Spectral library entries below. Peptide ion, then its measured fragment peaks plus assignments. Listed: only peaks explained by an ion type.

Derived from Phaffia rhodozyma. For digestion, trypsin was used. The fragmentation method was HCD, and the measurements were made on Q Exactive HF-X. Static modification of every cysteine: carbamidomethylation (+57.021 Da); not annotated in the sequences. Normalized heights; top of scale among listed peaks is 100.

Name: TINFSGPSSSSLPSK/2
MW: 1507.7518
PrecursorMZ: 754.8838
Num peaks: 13
120.081 70 F immonium
147.113 17 y_1
187.144 100 a_2
215.139 39 b_2
329.182 45 b_3
331.197 60 y_3
545.273 25 b_5-H2O
563.284 15 b_5
889.464 28 y_9
946.484 47 y_10
1033.516 49 y_11
1180.581 21 y_12
1294.629 27 y_13
Certainty: 99%

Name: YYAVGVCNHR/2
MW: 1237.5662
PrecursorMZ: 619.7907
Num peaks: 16
110.072 9 H immonium
136.076 74 Y immonium
175.119 42 y_1
235.107 9 int(YA)
299.139 100 a_2
327.134 62 b_2
371.674 7 y_6^2
398.171 45 b_3
421.208 16 y_7^2
456.728 12 y_8^2
538.257 7 y_9^2
586.251 22 y_4
685.319 12 y_5
742.341 94 y_6
841.410 37 y_7
912.447 67 y_8
Certainty: 99%

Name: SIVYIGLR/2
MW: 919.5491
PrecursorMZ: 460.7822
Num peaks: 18
136.076 5 Y immonium
158.092 2 y_1-NH3
171.113 4 int(IG)
173.128 95 a_2
175.119 8 y_1
183.113 2 b_2-H2O
201.123 100 b_2
235.144 6 int(VY-CO)
263.139 5 int(VY)
282.181 2 b_3-H2O
288.202 2 y_2
300.191 5 b_3
328.197 3 y_3-NH3
345.224 9 y_3
441.282 2 y_4-NH3
458.308 16 y_4
621.371 30 y_5
720.440 45 y_6
Certainty: 99%